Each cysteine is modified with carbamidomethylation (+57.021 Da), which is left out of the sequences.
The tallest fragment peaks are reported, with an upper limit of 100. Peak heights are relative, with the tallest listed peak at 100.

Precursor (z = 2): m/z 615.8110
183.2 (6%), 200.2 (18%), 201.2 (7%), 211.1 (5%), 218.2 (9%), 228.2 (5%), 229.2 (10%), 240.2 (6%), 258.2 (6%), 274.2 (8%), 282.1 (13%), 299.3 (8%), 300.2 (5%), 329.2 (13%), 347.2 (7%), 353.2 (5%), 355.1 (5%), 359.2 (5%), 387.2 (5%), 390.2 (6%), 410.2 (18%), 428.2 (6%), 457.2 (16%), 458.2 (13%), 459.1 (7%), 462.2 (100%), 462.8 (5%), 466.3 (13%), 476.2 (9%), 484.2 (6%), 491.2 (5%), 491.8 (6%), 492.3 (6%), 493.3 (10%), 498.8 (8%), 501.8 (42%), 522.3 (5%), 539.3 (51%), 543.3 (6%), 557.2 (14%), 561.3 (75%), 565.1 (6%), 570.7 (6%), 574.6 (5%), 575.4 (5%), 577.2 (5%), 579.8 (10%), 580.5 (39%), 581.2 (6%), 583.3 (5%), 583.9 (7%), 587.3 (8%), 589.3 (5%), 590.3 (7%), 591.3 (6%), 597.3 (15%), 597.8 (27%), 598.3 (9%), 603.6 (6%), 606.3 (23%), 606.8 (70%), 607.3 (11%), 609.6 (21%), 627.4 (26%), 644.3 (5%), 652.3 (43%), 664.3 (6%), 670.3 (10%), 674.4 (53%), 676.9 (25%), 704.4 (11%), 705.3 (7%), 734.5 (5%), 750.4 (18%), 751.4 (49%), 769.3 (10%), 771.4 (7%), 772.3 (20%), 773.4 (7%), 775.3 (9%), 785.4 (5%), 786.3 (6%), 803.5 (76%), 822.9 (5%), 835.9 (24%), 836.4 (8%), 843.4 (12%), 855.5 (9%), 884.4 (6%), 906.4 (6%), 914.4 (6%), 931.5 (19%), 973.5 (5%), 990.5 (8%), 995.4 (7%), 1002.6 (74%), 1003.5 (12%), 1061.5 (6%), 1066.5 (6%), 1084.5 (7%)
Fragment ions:
| m/z | ion |
|---|---|
| 218.2 | y2 +AK |
| 347.2 | y3 +E |
| 462.2 | y4 +D |
| 561.3 | y5 +V |
| 674.4 | y6 +L |
| 803.5 | y7 +E |
| 931.5 | y8 +Q |
| 466.3 | y8^2+ |
| 1002.6 | y9 +A |
| 501.8 | y9^2+ |
| 229.2 | b2 +EV |
| 428.2 | b4 +AQ |
| 557.2 | b5 +E |
| 670.3 | b6 +L |
| 769.3 | b7 +V |
| 884.4 | b8 +D |
| 1084.5 | b10 +EA |
| 200.2 | y2-H2O |
| 329.2 | y3-H2O |
| 543.3 | y5-H2O |
| 785.4 | y7-H2O |
| 211.1 | b2-H2O |
| 282.1 | b3-H2O |
| 410.2 | b4-H2O |
| 539.3 | b5-H2O |
| 652.3 | b6-H2O |
| 751.4 | b7-H2O |
| 995.4 | b9-H2O |
| 1066.5 | b10-H2O |
| 606.8 | parent-H2O^2+ |
| 1003.5 | y9 iso1 |
First choice: EVAQELVDEAK (99%)
PTMs: none; Precursor mass error: -5.3 ppm; Explained intensity: 57%; Bonds covered: 9 of 10; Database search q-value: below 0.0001; Protein: Geranylgeranyl diphosphate synthase (AB1Y20_020703, A0AB34JU98); Position in protein: 298-308

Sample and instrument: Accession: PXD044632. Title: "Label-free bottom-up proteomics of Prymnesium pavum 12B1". Sample species: Prymnesium parvum. Sample details: strain: 12B1; material: lyophilized cell pellet; extract: tryptic peptides (urea/SDS lysate). Cleaved with trypsin. Fragmentation: CID; instrument: Orbitrap Fusion. MS2 resolution: low (0.5 m/z tolerance).